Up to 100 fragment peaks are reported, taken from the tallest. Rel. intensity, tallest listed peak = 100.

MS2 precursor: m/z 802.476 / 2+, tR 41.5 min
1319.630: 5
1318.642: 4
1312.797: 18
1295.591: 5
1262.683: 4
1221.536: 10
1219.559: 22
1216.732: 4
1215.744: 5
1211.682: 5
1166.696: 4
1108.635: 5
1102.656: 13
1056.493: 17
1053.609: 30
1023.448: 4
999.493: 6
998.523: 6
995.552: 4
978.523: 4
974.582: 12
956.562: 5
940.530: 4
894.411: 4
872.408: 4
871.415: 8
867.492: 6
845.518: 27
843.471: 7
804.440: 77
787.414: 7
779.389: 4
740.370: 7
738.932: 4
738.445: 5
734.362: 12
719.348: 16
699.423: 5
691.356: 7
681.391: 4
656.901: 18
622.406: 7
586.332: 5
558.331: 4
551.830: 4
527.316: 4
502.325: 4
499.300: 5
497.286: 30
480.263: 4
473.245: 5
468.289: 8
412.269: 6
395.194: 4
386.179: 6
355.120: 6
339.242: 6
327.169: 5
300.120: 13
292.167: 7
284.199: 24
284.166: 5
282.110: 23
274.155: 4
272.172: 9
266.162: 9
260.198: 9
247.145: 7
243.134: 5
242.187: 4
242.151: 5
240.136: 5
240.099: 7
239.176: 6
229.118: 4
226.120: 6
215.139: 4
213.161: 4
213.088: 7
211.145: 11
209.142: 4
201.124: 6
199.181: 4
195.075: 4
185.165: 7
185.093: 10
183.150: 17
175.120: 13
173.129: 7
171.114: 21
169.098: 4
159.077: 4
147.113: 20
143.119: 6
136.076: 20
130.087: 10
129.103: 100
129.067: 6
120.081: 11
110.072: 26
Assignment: KYPLKEPFVELLK (prob. 99%)
Chemical formula: C79H126N16O19
Monoisotopic mass: 1602.9385 Da
Explained intensity: 27%
Bond coverage: 7 of 12
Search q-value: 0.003
Observed mass: 1602.937 Da
Residues whose order the peaks leave open: K1-Y2, K5-E6, P7-V9, E10-L11
Peak identities: 120.08 imm. F; 129.10 y1-18; 130.09 y1-17; 136.08 imm. Y; 147.11 y1; 242.19 y2-18; 260.20 y2; 274.16 b2-18; 292.17 b2; 502.33 y4; 551.83 y9^2+; 656.90 y11^2+; 845.52 y7; 1102.66 y9; 1215.74 y10; 1312.80 y11
Another precursor seems to contribute: VALVYGQMNEPPGAR/2 at m/z 801.41, with 171.11 b2; 175.12 y1; 284.20 b3; 497.29 y5; 740.37 y7; 871.42 y8; 1056.49 y10; 1219.56 y11

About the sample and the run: Peptides were produced with trypsin as the protease. MS2 fragmentation method: HCD.